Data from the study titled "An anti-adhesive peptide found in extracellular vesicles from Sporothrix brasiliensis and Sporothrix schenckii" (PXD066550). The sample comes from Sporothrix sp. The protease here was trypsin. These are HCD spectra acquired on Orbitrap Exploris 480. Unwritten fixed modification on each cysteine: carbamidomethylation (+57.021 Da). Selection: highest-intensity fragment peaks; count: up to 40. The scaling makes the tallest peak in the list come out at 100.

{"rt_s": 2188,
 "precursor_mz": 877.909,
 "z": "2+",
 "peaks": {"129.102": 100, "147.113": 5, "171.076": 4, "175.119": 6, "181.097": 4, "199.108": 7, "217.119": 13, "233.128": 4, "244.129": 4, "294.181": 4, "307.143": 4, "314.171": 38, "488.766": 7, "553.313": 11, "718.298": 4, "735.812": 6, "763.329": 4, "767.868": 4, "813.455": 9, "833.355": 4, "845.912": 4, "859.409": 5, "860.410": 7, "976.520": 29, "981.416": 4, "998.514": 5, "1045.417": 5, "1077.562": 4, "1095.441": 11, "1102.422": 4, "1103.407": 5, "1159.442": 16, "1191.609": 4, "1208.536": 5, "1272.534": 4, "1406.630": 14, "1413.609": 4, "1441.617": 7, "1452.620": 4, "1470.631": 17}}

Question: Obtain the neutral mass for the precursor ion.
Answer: The value is 1753.803 Da, the product of (m/z − 1.00728) and 2.

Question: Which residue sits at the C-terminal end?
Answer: Lysine, symbol K.

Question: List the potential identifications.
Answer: GVKPTIGGPDDYM(+15.99)TCK (firm, 99%)

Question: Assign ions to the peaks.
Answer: 147.113 = y1, 307.143 = y2, 718.298 = y5, 1045.417 = y8, 1102.422 = y9, 1159.442 = y10, 1272.534 = y11, 1470.631 = y13, 735.812 = y13²⁺, 1095.441 = y10-CH4SO, 1208.536 = y11-CH4SO, 1406.630 = y13-CH4SO, 1452.620 = y13-H2O, 129.102 = a2, 845.912 = p-CH4SO²⁺, 181.097 = int(PT-H2O), 199.108 = int(PT)

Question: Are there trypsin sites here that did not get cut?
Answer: Zero missed sites.